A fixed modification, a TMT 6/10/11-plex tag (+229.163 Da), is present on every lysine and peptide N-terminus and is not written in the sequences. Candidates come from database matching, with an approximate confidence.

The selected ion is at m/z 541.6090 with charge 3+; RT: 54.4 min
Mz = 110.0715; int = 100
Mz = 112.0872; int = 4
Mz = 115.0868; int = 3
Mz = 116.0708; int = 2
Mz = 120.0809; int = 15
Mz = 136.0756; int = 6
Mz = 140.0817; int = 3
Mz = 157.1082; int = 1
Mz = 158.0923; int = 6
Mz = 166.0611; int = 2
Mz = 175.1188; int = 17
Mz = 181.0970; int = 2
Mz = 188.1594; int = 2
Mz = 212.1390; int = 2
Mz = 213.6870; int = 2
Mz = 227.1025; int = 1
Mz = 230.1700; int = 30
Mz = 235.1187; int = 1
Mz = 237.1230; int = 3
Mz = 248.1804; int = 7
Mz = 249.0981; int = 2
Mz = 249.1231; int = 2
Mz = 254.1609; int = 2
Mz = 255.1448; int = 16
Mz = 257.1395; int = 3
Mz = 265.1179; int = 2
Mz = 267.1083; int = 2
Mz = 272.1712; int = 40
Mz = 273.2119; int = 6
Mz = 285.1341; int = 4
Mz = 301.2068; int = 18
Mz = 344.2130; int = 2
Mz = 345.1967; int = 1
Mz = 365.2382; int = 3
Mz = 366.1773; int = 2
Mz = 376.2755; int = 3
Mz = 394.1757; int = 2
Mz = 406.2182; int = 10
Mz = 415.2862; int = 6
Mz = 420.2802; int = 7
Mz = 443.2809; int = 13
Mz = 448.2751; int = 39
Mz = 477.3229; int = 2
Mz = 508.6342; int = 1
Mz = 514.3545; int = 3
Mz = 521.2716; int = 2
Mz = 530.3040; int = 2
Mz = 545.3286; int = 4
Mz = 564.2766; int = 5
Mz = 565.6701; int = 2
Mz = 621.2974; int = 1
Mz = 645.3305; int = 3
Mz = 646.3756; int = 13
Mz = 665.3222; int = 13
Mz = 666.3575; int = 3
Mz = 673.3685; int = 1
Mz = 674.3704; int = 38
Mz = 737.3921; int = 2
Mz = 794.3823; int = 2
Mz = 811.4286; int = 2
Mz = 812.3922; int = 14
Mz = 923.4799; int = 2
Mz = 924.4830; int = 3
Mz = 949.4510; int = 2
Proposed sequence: AFPEHFTYEPR
Certainty: firm
Modifications: only the fixed ones; Bond coverage: 9 of 10; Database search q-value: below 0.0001; Protein match: Glycogen [starch] synthase (GYS1, A0A9L0R5Z0); Residues: 705-715; Taxon: Equus caballus; Measured neutral mass: 1621.805 Da; Residues whose order the peaks leave open: Y8-E9
Labelled peaks: 175.1188 is y1, 272.1712 is y2, 564.2766 is y4, 665.3222 is y5, 812.3922 is y6, 949.4510 is y7, 301.2068 is b1, 448.2751 is b2, 545.3286 is b3, 674.3704 is b4, 811.4286 is b5, 406.2182 is b5^2, 157.1082 is y1-H2O, 158.0923 is y1-NH3, 254.1609 is y2-H2O, 255.1448 is y2-NH3, 794.3823 is y6-H2O, 521.2716 is b7-H2O^2, 273.2119 is a1, 420.2802 is a2, 646.3756 is a4, 227.1025 is int(PE), 237.1230 is int(TY-CO), 249.0981 is int(EH-H2O), 249.1231 is int(FT), 257.1395 is int(HF-CO), 265.1179 is int(TY), 267.1083 is int(EH), 285.1341 is int(HF), 110.0715 is H immonium, 112.0872 is R-NH3 immonium, 120.0809 is F immonium, 136.0756 is Y immonium, 230.1700 is cleaved tag

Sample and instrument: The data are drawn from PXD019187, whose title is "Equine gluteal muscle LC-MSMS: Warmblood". The origin of the sample is Equus caballus. The sample: strain: Warmblood; material: gluteus medius muscle; mixed groups: myofibrillar myopathy and control horses in one TMT10 set; extract: RIPA buffer protein extract, tryptic peptides. Protease used: trypsin. The experiment used Q Exactive HF as its mass spectrometer.